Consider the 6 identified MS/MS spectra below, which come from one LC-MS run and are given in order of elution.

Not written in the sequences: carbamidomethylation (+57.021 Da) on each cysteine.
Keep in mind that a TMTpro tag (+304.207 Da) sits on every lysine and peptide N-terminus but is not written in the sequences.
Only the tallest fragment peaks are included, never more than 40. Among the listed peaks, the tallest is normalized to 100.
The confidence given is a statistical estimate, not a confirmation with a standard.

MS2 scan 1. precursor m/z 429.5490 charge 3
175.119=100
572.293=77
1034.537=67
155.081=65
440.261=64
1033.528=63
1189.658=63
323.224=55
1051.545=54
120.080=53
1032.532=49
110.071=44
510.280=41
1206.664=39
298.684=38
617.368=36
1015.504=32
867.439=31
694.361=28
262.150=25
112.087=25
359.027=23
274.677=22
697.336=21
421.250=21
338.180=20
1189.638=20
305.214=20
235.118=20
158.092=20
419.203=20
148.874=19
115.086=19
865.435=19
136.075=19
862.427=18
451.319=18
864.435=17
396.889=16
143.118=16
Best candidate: SRS[Phospho]PHYR, probability 98%
Modified residues: phosphorylation on S3
Formula: C46[13C]7H85N16[15N]2O17P
Backbone bonds with an ion: 4 of 6
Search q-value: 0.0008
Annotation: [(110.071, "imm(H)"), (112.087, "imm(R-17)"), (136.075, "imm(Y)"), (158.092, "y1-17"), (175.119, "y1"), (274.677, "b2(2+)"), (305.214, "cleaved tag"), (338.180, "y2"), (396.889, "precursor-98(3+)"), (572.293, "y4"), (617.368, "b3-98"), (697.336, "b3-18")]

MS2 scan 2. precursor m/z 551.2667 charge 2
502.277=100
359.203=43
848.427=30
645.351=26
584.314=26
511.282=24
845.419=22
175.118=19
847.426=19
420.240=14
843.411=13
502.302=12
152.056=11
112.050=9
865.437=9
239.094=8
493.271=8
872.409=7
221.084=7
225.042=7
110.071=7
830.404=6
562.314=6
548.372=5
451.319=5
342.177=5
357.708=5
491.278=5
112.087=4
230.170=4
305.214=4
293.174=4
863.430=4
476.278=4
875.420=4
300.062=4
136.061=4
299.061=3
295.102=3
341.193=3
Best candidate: DAAT[Phospho]PSR, probability 98%
Modified residues: phosphorylation on T4
Formula: C36[13C]7H74N11[15N]2O18P
Backbone bonds with an ion: 5 of 6
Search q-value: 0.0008
Annotation: [(112.087, "imm(R-17)"), (175.118, "y1"), (305.214, "cleaved tag"), (341.193, "y3-18"), (342.177, "y3-17"), (359.203, "y3"), (420.240, "b1"), (491.278, "b2"), (502.277, "precursor-98(2+)"), (562.314, "b3"), (584.314, "y6-98"), (645.351, "b4-98")]

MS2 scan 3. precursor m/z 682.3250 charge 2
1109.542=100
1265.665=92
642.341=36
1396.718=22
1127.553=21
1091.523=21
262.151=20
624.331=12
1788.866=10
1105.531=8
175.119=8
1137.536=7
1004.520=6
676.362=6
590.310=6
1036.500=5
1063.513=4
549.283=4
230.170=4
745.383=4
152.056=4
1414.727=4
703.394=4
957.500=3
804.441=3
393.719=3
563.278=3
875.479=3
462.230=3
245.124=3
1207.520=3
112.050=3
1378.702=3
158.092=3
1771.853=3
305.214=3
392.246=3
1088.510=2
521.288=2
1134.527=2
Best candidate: SES[Phospho]LTAESR, probability 99%
Modified residues: phosphorylation on S3
Formula: C46[13C]7H92N13[15N]2O24P
Backbone bonds with an ion: 7 of 8
Annotation: [(158.092, "y1-17"), (175.119, "y1"), (245.124, "y2-17"), (262.151, "y2"), (305.214, "cleaved tag"), (392.246, "b1"), (462.230, "y4"), (521.288, "b2"), (563.278, "y5"), (590.310, "b3-98"), (676.362, "y6"), (703.394, "b4-98"), (745.383, "y7-98"), (804.441, "b5-98"), (875.479, "b6-98"), (1004.520, "b7-98")]

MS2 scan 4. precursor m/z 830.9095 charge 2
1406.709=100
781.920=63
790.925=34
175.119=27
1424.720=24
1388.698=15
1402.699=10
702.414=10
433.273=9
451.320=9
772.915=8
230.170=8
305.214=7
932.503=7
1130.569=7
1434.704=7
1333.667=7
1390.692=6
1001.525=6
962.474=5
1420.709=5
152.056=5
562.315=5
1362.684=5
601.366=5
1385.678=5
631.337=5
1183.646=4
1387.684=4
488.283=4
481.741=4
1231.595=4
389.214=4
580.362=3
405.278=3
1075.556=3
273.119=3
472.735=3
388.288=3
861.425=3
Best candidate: QES[Phospho]TETLVVDR, probability 99%
Modified residues: phosphorylation on S3
Formula: C60[13C]7H115N16[15N]2O28P
Backbone bonds with an ion: 8 of 10
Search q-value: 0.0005
Annotation: [(175.119, "y1"), (273.119, "y2-17"), (305.214, "cleaved tag"), (389.214, "y3"), (405.278, "a1"), (433.273, "b1"), (488.283, "y4"), (562.315, "b2"), (601.366, "y5"), (631.337, "b3-98"), (702.414, "y6"), (781.920, "precursor-98(2+)"), (861.425, "b5-98"), (932.503, "y8"), (962.474, "b6-98"), (1001.525, "y9-98"), (1075.556, "b7-98"), (1130.569, "y10-98")]

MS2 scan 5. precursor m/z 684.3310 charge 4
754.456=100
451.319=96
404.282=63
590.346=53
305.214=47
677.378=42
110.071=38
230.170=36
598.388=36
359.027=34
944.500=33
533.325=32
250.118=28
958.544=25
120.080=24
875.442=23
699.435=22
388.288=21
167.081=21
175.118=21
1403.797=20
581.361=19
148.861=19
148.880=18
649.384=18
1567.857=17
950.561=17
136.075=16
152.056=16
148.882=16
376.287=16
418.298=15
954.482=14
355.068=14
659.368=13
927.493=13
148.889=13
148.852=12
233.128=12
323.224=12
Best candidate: VEGSES[Phospho]PYVDRT[Phospho]PGPTFK, probability 90%
Modified residues: phosphorylation on S6 and phosphorylation on T12
Formula: C103[13C]14H184N24[15N]4O42P2
Backbone bonds with an ion: 8 of 17
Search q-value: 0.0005
Annotation: [(120.080, "imm(F)"), (136.075, "imm(Y)"), (305.214, "cleaved tag"), (376.287, "a1"), (404.282, "b1"), (451.319, "y1"), (533.325, "b2"), (581.361, "y2-17"), (590.346, "b3"), (598.388, "y2"), (649.384, "a4"), (659.368, "b4-18"), (677.378, "b4"), (699.435, "y3"), (875.442, "b6-98"), (950.561, "y6"), (1403.797, "y10-98")]

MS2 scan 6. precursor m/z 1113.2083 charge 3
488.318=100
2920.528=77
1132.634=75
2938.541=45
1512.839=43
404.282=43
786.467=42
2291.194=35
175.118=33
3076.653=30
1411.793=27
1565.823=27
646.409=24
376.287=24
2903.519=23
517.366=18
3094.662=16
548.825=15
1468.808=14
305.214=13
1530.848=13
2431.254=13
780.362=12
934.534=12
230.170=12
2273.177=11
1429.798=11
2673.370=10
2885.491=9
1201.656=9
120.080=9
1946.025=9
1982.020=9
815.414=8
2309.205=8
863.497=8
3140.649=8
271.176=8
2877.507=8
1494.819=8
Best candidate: VLEAS[Phospho]PGRPSSM[Oxidation]DTPLS[Phospho]PTAFIDSILR, probability 95%
Modified residues: phosphorylation on S5, oxidation on M12 and phosphorylation on S17
Formula: C133[13C]7H232N34[15N]2O51P2S
Backbone bonds with an ion: 8 of 26
Annotation: [(120.080, "imm(F)"), (175.118, "y1"), (271.176, "y2-17"), (305.214, "cleaved tag"), (376.287, "a1"), (404.282, "b1"), (488.318, "y4"), (517.366, "b2"), (548.825, "b8-98(2+)"), (646.409, "b3"), (786.467, "b5-98"), (815.414, "b13-98(2+)"), (863.497, "y7"), (934.534, "y8"), (1132.634, "y10"), (1201.656, "y11-98"), (1411.793, "y13-98"), (1512.839, "y14-98")]

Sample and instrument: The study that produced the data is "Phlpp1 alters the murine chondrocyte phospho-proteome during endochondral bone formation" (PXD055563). Sample source (organism): Mus musculus. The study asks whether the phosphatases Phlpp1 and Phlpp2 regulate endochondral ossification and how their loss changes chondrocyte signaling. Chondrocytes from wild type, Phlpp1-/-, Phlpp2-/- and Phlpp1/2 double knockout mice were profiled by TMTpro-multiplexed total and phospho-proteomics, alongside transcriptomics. Conditions of this sample: material: chondrocytes; extract: phosphopeptide enriched (Fe-NTA); fraction: 02. The peptides come from proteins digested with trypsin. The peptides were measured on Orbitrap Fusion Lumos.